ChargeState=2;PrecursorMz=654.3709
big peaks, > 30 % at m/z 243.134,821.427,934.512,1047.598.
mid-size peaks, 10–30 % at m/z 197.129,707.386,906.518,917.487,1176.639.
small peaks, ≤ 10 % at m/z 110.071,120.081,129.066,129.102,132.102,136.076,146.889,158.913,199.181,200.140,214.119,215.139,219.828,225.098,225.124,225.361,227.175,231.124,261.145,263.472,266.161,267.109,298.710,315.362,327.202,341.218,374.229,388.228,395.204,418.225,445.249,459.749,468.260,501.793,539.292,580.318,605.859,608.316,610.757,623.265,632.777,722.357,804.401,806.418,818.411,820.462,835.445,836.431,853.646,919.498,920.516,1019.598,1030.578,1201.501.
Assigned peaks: 132.102 y(1) +I, 261.145 y(2) +E, 374.229 y(3) +I, 266.161 b(2) +KH, 395.204 b(3) +E, 608.316 b(5) +NV, 707.386 b(6) +V, 821.427 b(7) +N, 934.512 b(8) +L, 1047.598 b(9) +I, 1176.639 b(10) +E, 243.134 y(2)-H2O, 804.401 b(7)-NH3, 917.487 b(8)-NH3, 1030.578 b(9)-NH3, 580.318 a(5), 906.518 a(8), 1019.598 a(9), 199.181 int LI-CO, 214.119 int NV, 227.175 int LI, 267.109 int HE, 327.202 int VNL, 341.218 int NLI, 110.071 immonium H
Best hit: KHENVVNLIEI (prob. 99%)
Modifications: none
Calculated monoisotopic mass: 1306.7245 Da
Precursor error: +2.1 ppm
Intensity explained: 79%
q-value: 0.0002
Organism: Homo sapiens
Precursor neutral mass: 1306.727 Da

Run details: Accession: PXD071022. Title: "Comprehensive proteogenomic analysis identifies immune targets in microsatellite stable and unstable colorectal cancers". The sample was taken from Homo sapiens. Sample conditions: material: primary tumor tissue (colon); clinical group: colorectal adenocarcinoma; extract: HLA class I peptides (W6/32 immunoprecipitation). Digestion protocol: none (no protease). The data come from Orbitrap Ascend.